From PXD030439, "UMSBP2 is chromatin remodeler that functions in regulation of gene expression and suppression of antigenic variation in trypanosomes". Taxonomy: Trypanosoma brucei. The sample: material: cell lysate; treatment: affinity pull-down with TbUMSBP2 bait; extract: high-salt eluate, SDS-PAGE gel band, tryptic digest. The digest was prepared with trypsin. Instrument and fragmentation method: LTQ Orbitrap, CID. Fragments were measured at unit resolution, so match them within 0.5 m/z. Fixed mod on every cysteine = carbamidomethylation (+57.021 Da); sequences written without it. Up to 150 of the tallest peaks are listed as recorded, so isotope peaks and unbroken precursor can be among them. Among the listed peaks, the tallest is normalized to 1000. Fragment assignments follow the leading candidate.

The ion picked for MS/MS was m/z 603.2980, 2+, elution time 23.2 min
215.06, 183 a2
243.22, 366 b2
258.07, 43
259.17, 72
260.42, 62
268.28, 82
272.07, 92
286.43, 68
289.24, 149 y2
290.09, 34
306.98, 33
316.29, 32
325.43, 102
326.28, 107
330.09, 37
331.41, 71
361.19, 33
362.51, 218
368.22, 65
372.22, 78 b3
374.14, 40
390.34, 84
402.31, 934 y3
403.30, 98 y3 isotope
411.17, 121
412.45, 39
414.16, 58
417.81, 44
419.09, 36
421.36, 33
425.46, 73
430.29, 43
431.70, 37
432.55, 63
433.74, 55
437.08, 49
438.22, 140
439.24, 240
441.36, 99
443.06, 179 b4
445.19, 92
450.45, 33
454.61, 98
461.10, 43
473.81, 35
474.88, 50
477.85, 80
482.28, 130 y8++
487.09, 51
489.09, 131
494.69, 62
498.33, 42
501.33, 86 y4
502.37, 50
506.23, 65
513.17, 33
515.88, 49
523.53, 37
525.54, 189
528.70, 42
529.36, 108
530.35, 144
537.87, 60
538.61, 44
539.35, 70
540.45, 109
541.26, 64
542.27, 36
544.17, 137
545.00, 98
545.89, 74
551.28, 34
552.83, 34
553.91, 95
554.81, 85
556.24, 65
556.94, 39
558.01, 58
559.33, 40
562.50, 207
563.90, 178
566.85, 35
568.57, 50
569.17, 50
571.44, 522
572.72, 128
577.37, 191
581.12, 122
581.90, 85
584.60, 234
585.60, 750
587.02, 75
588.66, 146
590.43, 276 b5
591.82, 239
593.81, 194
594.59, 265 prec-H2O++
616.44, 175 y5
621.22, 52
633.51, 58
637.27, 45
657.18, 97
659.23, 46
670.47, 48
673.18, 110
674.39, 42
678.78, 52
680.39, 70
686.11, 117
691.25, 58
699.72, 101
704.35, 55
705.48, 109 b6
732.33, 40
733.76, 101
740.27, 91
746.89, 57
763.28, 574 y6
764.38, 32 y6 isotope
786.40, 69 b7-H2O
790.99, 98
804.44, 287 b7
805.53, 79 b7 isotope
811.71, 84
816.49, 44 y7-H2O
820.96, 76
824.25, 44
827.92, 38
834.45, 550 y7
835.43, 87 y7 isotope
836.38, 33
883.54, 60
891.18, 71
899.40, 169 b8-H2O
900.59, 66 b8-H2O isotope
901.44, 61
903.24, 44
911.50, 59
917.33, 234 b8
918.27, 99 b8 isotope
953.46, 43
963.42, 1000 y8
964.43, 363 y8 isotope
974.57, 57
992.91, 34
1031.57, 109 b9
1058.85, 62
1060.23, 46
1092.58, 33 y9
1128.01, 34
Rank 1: LEEAM[Oxidation]DVLNR (prob. 0.99)
PTMs: oxidation on M5
Formula: C49H84N14O19S
Precursor mass error: +4.7 ppm
Matched intensity: 40%
Backbone bonds with an ion: 9 of 9
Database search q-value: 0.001
Neutral mass: 1204.581 Da
Order not shown by the fragments: none